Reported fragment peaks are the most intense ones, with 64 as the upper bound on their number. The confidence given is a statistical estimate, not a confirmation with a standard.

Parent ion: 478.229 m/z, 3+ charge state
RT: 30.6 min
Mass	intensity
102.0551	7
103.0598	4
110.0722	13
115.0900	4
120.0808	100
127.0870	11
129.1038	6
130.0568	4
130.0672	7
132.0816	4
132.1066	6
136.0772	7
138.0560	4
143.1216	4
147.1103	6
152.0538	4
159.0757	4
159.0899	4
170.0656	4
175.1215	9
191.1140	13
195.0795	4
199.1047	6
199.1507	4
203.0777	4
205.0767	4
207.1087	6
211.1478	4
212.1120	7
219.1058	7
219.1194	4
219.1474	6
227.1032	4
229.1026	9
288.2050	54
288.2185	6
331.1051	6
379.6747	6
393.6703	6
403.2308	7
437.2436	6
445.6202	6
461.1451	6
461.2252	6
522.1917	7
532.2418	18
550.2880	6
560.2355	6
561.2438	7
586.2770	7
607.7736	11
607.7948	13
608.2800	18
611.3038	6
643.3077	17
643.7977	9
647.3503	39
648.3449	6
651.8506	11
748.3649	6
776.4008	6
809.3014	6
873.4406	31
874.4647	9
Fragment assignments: 175.1215 [y1]; 288.2050 [y2]; 403.2308 [y3]; 550.2880 [y4]; 647.3503 [y5]; 776.4008 [y6]; 873.4406 [y7]; 607.7948 [y10 2+]; 643.3077 [y11 2+]; 560.2355 [b5]; 393.6703 [b7 2+]; 611.3038 [y11-CH4SO 2+]; 227.1032 [internal PE]; 102.0551 [imm. E]; 110.0722 [imm. H]; 120.0808 [imm. F]
ID: FAM[Oxidation]GHPEPFDLR
Posterior probability: 0.98
Mods: oxidation on M3 | Matched intensity: 51% | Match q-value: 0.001 | Residues the ladder does not order: M3-H5

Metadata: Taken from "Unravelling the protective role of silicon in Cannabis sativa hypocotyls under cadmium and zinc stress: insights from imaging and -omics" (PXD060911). Source organism: Cannabis sativa. Recorded for this sample: material: hypocotyl; treatment: cadmium + silicon. Protease: trypsin. Tandem mass spectra were obtained on TripleTOF 6600 by means of CID fragmentation.